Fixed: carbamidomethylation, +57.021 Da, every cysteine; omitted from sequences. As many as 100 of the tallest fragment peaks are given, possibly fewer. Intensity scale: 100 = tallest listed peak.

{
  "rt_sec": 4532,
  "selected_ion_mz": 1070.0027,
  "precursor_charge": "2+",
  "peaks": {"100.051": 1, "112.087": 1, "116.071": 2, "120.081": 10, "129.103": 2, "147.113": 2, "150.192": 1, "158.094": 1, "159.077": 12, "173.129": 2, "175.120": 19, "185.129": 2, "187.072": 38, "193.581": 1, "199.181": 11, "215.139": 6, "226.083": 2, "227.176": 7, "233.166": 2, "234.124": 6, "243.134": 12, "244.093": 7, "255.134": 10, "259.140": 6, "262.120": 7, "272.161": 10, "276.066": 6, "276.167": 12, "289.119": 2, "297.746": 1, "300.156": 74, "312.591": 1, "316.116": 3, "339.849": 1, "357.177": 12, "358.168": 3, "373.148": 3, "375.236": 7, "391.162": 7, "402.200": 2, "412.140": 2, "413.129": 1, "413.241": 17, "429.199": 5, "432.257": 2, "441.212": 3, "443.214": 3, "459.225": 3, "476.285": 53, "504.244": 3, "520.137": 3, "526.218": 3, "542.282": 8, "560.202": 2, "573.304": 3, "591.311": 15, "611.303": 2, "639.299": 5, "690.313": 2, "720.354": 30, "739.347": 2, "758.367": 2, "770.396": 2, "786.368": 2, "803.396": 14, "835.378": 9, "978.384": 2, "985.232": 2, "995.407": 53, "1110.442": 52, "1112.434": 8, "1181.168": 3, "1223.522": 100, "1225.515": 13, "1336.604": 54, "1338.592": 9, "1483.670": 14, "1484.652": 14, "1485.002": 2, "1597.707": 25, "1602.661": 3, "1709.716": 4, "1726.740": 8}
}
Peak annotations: y1 175.120; y2 276.167; y3 375.236; y4 476.285; y5 591.311; y6 720.354; y7 835.378; y8 995.407; y9 1110.442; y10 1223.522; y11 1336.604; y12 1483.670; y13 1597.707; b2 187.072; b3 300.156; b4 413.241; b5 542.282; b7 803.396; y1-NH3 158.094; y2-NH3 259.140; y5-H2O 573.304; y8-NH3 978.384; b6-NH3 639.299; b7-NH3 786.368; a2 159.077; a3 272.161; internal-AL 185.129; internal-LL-CO 199.181; internal-LE-CO 215.139; internal-EN-H2O 226.083; internal-LL 227.176; internal-NF-CO 234.124; internal-LE 243.134; internal-EN 244.093; internal-NF 262.120; internal-DC 276.066; internal-LEN 357.177; internal-ENF-H2O 373.148; internal-ENF 391.162; internal-LENF 504.244; internal-DCDE 520.137; Imm-R-NH3 112.087; Imm-F 120.081
Ranking:
- DALLENFILDCDEDTVTR | high, 99%
Mods: only the fixed ones
Elemental formula: C90H143N23O35S
Theoretical neutral mass: 2137.9838 Da
Error: +3.3 ppm
Backbone bonds with an ion: 16 of 17
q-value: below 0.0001
Protein: Transcription elongation factor GreA (greA, A0A0B7GV08)
Residues: 676-693
Neutral mass: 2137.991 Da

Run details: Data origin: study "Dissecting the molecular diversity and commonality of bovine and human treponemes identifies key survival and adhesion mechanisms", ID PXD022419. Cell pellets lysed in SDS/DTT with heating and sonication, FASP digestion with trypsin, desalted; nanoLC on a 50 cm C18 column with a 90 min gradient; Q Exactive data-dependent top-10 HCD. Conditions of this sample: material: cell pellet. For digestion, trypsin was used. The instrument in this experiment was Q Exactive.